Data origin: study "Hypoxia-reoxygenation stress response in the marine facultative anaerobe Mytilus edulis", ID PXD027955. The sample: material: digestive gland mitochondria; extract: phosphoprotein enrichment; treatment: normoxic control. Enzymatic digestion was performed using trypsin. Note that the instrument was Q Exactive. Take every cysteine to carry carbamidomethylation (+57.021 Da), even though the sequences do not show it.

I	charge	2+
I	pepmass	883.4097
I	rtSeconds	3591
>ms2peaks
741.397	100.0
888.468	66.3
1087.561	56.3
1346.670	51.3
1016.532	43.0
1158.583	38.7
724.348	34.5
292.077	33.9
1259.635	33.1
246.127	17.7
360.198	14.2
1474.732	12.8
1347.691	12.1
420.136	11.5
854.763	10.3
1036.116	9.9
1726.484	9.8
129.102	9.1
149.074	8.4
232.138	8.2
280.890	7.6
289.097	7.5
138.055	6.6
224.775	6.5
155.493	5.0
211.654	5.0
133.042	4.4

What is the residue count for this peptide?
Number of residues: 16.

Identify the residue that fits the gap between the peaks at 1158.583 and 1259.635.
The residue matching the gap of 101.052 is threonine (T), residue mass 101.048.

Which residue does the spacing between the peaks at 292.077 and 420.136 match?
Observed 128.059, residue mass 128.059, matched to glutamine (Q).

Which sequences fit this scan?
MCQSTAAQFPNAVQGR
Estimated confidence: very strong, 99%

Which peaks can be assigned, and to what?
immonium C(cam): 133.042
y_2: 232.138
int(CQ): 289.097
b_2: 292.077
y_3: 360.198
b_3: 420.136
y_7: 741.397
y_8: 888.468
y_9: 1016.532
y_10: 1087.561
y_11: 1158.583
y_12: 1259.635
y_13: 1346.670
y_14: 1474.732

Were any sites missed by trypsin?
It has none.

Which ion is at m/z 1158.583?
The peak at m/z 1158.583 is the ion y_11, which here means the last 11 residues (AAQFPNAVQGR), charge 1+.